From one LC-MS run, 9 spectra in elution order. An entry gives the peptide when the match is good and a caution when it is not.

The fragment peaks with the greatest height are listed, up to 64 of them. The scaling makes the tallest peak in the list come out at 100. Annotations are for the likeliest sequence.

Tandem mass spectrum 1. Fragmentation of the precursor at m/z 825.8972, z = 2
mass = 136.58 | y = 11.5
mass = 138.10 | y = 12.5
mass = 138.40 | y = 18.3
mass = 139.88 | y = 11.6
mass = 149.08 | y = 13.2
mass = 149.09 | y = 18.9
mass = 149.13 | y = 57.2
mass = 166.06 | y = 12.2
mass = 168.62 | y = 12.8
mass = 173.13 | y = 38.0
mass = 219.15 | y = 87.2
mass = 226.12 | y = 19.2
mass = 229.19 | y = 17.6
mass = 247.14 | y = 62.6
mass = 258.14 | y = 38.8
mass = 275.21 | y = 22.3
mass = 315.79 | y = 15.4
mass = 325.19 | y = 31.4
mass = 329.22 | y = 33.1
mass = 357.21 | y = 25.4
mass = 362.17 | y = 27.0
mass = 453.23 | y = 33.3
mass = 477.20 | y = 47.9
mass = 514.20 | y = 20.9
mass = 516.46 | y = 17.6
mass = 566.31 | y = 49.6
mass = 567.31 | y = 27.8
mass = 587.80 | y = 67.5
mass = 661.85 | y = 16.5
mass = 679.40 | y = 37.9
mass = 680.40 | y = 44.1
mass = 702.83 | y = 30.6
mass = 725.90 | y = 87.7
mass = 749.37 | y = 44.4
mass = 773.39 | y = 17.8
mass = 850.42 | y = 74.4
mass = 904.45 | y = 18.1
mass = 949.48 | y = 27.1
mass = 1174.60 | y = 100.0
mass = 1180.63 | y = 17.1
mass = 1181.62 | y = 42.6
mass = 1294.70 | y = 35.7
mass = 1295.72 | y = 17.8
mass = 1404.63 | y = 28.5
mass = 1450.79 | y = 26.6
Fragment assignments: -
Top hit: none found

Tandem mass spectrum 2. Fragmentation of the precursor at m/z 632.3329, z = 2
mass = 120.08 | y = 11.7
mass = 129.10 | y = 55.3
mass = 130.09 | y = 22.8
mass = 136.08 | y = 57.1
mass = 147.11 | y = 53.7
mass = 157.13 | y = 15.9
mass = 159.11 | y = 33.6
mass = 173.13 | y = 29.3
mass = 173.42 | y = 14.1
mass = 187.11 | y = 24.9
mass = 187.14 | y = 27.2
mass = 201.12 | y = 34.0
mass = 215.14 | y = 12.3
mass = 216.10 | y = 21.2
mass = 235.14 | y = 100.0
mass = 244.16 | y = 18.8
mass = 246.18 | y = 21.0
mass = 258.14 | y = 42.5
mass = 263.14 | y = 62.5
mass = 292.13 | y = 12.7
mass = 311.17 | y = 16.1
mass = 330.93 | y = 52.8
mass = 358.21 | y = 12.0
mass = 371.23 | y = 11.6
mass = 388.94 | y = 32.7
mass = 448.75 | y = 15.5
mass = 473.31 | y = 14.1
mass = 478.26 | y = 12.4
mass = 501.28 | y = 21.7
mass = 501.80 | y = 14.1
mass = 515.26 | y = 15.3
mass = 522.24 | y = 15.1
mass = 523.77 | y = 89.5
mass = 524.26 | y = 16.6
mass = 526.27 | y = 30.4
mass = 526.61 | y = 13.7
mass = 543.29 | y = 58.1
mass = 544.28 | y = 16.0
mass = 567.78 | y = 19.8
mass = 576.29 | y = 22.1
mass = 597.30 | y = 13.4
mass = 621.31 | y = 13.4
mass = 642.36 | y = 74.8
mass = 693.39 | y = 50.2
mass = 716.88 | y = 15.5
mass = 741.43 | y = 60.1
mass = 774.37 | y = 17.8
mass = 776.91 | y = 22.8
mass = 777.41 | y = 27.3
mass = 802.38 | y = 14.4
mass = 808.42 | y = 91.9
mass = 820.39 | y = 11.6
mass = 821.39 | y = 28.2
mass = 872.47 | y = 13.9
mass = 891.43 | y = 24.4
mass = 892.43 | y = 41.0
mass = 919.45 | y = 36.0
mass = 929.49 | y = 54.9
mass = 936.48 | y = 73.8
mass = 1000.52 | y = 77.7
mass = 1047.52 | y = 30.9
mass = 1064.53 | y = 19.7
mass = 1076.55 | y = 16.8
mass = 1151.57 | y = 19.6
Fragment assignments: 129.10 = y1-H2O+ | 130.09 = y1-NH3+ | 136.08 = Y immonium | 147.11 = y1+ | 235.14 = a2+ | 244.16 = y2+ | 263.14 = b2+ | 292.13 = internal YAG | 358.21 = y3+ | 522.24 = b5+ | 543.29 = y5+ | 642.36 = y6+ | 741.43 = y7+ | 872.47 = y8+ | 929.49 = y9+ | 1000.52 = y10+
Top hit: VYAGMVVGQNPK with an M+1 precursor (prob. 99%)

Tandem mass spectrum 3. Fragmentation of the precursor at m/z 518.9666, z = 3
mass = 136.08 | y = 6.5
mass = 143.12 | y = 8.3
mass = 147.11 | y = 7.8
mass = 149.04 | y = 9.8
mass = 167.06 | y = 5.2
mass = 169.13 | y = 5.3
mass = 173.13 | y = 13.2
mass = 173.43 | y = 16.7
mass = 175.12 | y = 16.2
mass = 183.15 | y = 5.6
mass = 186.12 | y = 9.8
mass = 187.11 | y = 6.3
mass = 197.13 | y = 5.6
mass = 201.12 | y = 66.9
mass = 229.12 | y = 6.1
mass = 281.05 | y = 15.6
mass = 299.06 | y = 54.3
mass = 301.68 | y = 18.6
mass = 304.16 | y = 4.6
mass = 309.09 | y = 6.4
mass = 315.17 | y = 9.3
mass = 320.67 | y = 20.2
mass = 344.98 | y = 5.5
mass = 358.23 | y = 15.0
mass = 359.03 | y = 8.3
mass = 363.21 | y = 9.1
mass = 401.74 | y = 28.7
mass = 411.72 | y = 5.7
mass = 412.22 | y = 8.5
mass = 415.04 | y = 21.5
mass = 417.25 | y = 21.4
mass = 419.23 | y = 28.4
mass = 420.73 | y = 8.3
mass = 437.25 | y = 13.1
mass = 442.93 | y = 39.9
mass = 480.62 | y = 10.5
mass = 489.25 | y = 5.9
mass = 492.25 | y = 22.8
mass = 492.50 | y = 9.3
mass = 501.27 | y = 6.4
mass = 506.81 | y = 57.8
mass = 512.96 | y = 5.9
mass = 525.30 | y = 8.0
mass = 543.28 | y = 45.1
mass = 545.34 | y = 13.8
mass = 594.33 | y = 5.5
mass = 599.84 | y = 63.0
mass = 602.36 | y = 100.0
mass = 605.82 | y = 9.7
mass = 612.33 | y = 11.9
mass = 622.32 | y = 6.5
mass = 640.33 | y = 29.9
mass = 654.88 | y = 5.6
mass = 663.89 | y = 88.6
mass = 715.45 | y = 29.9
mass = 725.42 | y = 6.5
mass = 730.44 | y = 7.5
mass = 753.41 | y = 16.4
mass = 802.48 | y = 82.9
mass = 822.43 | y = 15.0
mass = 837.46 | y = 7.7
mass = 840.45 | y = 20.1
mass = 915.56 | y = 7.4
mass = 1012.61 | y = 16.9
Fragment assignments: -
Top hit: no peptide assigned

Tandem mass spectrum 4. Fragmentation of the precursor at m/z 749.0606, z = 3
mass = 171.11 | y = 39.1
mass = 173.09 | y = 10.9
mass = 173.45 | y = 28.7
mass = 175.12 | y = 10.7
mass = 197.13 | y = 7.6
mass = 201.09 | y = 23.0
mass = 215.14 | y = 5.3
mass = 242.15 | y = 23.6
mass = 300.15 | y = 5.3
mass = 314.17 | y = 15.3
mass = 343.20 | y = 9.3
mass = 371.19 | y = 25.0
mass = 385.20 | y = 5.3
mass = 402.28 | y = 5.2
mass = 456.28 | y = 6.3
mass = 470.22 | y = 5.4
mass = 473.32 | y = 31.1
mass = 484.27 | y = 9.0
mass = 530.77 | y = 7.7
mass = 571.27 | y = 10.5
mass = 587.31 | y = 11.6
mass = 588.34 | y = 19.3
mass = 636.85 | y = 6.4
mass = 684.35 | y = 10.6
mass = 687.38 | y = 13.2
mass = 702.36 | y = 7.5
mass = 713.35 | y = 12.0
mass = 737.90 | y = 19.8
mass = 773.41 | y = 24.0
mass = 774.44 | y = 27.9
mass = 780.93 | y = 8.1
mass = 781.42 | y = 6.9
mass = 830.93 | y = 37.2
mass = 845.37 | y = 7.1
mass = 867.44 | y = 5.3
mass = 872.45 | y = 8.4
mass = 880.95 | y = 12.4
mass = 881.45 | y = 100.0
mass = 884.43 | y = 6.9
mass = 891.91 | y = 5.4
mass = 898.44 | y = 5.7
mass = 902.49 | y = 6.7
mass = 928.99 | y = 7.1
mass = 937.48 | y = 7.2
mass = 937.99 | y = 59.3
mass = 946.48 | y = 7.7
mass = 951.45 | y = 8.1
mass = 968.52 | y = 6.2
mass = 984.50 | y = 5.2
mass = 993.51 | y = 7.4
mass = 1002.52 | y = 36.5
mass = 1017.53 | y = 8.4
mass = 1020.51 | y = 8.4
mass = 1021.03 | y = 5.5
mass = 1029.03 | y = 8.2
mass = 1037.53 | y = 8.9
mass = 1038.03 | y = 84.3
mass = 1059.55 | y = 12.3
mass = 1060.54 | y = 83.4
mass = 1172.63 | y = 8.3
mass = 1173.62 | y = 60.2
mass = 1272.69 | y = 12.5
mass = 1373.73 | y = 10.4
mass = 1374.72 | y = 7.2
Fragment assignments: 171.11 = b2+ | 173.09 = internal AT | 175.12 = y1+ | 197.13 = internal LT-H2O | 201.09 = internal AE | 215.14 = internal LT | 242.15 = b3+ | 300.15 = internal VAE | 314.17 = internal AEL | 343.20 = a4+ | 371.19 = b4+ | 385.20 = internal VN(deam)AV | 402.28 = y3+ | 456.28 = a5+ | 473.32 = y4+ | 484.27 = b5+ | 530.77 = y11++ | 587.31 = y12++ | 588.34 = y5+ | 636.85 = y13++ | 687.38 = y14++ | 737.90 = y15++ | 773.41 = y16++ | 774.44 = y7+ | 830.93 = y17++ | 872.45 = b9+ | 881.45 = y18++ | 928.99 = y19-H2O++ | 937.99 = y19++ | 946.48 = y9+ | 993.51 = y20-H2O++ | 1002.52 = y20++ | 1029.03 = y21-H2O++ | 1038.03 = y21++ | 1060.54 = y11+ | 1173.62 = y12+ | 1272.69 = y13+ | 1373.73 = y14+
Top hit: AVAELTDATTVIGGGDSVN(deam)AVKR (prob. 99%)

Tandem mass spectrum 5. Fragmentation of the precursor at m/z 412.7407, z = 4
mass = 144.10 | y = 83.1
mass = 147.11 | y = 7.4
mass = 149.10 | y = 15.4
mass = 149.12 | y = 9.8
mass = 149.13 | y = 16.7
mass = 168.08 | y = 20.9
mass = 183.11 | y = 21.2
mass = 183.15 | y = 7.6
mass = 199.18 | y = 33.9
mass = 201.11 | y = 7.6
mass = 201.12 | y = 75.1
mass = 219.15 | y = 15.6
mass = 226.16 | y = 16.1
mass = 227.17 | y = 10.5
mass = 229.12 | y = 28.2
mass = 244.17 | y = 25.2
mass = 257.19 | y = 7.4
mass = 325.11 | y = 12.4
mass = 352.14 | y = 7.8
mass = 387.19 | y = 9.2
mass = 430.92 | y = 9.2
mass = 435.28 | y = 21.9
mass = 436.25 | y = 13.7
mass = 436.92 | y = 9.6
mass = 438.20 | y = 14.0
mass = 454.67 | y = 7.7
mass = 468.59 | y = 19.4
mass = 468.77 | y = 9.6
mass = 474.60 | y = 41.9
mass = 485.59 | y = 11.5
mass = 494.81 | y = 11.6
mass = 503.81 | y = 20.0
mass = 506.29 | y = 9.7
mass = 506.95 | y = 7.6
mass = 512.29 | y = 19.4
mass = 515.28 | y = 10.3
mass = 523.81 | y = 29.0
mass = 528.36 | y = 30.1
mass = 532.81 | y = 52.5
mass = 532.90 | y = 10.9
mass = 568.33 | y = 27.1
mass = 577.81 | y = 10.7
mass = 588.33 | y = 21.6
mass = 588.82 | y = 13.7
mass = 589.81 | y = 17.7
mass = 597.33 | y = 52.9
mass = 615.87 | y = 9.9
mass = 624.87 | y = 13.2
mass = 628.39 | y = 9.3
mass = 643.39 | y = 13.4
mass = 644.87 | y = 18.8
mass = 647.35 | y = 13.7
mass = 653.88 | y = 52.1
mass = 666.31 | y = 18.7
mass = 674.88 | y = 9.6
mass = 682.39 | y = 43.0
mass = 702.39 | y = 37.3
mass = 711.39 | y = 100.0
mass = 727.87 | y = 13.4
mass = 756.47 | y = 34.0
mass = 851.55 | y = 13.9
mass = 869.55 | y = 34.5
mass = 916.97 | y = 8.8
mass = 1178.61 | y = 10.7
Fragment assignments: -
Top hit: unidentified

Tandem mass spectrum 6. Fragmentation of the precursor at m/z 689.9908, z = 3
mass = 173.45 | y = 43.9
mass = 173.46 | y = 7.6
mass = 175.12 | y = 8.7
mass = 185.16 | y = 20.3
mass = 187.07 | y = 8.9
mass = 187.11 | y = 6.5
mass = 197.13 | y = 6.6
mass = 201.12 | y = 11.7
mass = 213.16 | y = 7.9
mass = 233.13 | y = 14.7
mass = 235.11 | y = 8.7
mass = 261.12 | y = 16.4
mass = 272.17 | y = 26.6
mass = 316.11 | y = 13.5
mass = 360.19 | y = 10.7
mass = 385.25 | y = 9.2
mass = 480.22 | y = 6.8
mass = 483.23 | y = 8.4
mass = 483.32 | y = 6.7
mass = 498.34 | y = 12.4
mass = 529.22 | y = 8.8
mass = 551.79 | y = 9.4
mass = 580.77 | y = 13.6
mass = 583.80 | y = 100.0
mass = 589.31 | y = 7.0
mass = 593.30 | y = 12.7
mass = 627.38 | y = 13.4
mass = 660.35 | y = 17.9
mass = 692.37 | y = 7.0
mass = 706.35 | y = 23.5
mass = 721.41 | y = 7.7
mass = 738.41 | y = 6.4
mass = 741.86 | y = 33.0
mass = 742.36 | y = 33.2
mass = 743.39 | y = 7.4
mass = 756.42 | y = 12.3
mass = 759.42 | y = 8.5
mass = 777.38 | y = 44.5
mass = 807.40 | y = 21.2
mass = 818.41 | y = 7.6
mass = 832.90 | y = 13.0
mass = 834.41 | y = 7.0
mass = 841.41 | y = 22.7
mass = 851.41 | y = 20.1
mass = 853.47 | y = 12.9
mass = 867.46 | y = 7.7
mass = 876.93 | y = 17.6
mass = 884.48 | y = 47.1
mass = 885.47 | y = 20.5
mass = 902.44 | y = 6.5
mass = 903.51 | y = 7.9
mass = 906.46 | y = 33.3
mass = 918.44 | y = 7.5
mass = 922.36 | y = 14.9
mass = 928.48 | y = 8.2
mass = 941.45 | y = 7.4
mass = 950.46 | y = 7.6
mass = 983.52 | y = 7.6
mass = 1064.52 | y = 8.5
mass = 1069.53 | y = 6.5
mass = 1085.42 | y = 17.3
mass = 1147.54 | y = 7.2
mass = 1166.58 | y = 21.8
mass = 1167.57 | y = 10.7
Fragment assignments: 175.12 = y1+ | 187.07 = b2+ | 272.17 = y2+ | 316.11 = b3+ | 385.25 = y3+ | 498.34 = y4+ | 627.38 = y5+ | 706.35 = y13++ | 738.41 = y6-H2O+ | 741.86 = y14++ | 742.36 = y14++ M+1 | 756.42 = y6+ | 777.38 = y15++ | 832.90 = y16-NH3++ | 841.41 = y16++ | 867.46 = y8-NH3+ | 876.93 = y17++ | 884.48 = y8+ | 922.36 = b10+ | 941.45 = y18++ | 1085.42 = b11+
Top hit: ADEAQAAGADYVGAEELIPR + a sodium ion in place of a proton (+21.982 Da) (site open) (prob. 90%)

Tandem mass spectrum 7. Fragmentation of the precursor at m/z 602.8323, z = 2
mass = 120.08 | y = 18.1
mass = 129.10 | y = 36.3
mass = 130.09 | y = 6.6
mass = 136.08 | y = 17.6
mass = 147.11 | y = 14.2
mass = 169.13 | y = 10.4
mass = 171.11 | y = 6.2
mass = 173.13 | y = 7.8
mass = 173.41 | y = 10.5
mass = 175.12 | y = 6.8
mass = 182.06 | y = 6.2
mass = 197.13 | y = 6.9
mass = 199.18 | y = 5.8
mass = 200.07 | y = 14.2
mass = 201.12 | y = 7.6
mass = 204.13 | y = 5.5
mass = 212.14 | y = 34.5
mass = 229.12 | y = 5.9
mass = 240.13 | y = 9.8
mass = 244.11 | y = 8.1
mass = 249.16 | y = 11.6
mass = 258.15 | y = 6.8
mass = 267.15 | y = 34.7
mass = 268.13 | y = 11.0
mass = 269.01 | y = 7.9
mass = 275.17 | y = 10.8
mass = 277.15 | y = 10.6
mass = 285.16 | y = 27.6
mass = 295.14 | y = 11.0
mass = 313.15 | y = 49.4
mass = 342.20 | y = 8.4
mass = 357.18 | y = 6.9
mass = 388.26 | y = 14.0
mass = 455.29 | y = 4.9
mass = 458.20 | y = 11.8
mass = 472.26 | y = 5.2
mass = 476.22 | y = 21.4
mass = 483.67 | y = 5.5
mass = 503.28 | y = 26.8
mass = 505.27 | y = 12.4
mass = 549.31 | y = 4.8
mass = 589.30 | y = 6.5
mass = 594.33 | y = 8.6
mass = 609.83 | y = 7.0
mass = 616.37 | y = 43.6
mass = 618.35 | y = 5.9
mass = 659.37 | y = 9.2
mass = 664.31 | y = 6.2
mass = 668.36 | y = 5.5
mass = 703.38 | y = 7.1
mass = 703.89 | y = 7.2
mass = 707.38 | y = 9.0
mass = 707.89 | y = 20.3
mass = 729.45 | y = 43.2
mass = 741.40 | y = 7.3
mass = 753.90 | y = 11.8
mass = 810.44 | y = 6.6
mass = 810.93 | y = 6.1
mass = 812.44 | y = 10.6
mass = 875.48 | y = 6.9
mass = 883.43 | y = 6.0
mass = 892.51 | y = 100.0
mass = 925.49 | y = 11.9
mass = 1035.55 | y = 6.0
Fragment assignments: 129.10 = y1-H2O+ | 130.09 = y1-NH3+ | 136.08 = Y immonium | 147.11 = y1+ | 171.11 = internal GI | 182.06 = b2-H2O+ | 200.07 = b2+ | 201.12 = internal ID-CO | 229.12 = internal ID | 249.16 = internal IY-CO | 258.15 = y2-NH3+ | 275.17 = y2+ | 277.15 = internal IY | 285.16 = a3+ | 295.14 = b3-H2O+ | 313.15 = b3+ | 342.20 = internal IID | 357.18 = internal DLQ | 388.26 = y3+ | 458.20 = b4-H2O+ | 476.22 = b4+ | 503.28 = y4+ | 505.27 = internal YIID | 589.30 = b5+ | 616.37 = y5+ | 729.45 = y6+ | 892.51 = y7+
Top hit: (fo)-NGIYIIDLQK (prob. 85%)

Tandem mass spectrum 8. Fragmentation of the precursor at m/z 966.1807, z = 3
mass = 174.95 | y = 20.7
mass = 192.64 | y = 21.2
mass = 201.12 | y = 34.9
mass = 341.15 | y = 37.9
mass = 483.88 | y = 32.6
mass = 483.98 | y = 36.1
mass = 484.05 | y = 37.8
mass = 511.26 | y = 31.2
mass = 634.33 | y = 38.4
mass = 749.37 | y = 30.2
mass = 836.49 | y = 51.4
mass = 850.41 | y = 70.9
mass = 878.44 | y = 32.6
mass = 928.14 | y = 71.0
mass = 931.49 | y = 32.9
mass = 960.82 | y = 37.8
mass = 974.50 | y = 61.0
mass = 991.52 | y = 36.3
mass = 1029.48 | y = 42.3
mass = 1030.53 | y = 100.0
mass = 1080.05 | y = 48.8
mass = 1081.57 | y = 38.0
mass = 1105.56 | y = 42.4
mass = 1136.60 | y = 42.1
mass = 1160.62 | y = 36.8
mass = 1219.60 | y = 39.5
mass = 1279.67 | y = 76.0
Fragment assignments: 341.15 = internal PQD | 511.26 = b5+ | 634.33 = y5+ | 749.37 = y6+ | 836.49 = b8+ | 850.41 = y7+ | 1030.53 = y18++ | 1080.05 = y19++ | 1136.60 = y20++ | 1219.60 = y10+
Top hit: LPQDGLLVINSGIENLQQITDGLKC[+58.0055]R with an M+1 precursor (prob. 90%)

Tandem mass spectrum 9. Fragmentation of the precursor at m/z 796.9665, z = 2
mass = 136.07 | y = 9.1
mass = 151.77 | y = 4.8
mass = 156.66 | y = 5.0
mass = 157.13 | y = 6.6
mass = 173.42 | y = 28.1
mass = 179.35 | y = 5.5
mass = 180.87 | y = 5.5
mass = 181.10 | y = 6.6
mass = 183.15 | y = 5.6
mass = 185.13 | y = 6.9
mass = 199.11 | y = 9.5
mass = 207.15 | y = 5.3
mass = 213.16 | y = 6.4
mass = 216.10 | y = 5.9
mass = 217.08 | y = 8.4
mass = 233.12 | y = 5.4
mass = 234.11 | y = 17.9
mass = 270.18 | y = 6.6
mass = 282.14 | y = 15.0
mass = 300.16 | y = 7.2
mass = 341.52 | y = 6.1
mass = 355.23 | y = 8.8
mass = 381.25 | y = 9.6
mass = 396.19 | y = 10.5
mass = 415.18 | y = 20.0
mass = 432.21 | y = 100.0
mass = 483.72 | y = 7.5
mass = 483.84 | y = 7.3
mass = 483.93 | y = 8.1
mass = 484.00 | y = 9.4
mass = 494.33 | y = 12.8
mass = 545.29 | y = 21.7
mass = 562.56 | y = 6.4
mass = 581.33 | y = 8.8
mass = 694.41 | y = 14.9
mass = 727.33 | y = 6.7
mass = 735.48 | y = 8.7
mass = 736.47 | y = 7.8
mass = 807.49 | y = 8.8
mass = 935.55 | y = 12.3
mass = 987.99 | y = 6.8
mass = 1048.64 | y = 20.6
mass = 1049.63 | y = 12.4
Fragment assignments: 157.13 = a2+ | 181.10 = internal PT-H2O | 185.13 = b2+ | 199.11 = internal PT | 213.16 = internal VI | 216.10 = y2-H2O+ | 217.08 = y2-NH3+ | 234.11 = y2+ | 282.14 = internal PTT-H2O | 300.16 = internal PTT | 355.23 = internal GLIA | 381.25 = internal PIGL | 415.18 = y4-NH3+ | 432.21 = y4+ | 494.33 = internal PIGLI | 545.29 = y5+ | 581.33 = b6+ | 694.41 = b7+ | 807.49 = b8+ | 1048.64 = b11+
Top hit: IAEPIGLIAAVIPTTN (prob. 90%)

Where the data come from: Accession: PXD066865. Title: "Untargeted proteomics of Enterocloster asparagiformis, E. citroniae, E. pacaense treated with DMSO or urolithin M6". Study of urolithin metabolism by gut Enterocloster species. Cultures of E. asparagiformis, E. citroniae and E. pacaense were treated with urolithin M6 or DMSO vehicle, and untargeted proteomics was used to find proteins induced by the urolithin, leading to a 10-hydroxy urolithin dehydroxylase operon (uxd). Conditions of this sample: material: cell lysate; treatment: vehicle (DMSO); time: 4 h. Digestion: trypsin. Run on Orbitrap Fusion.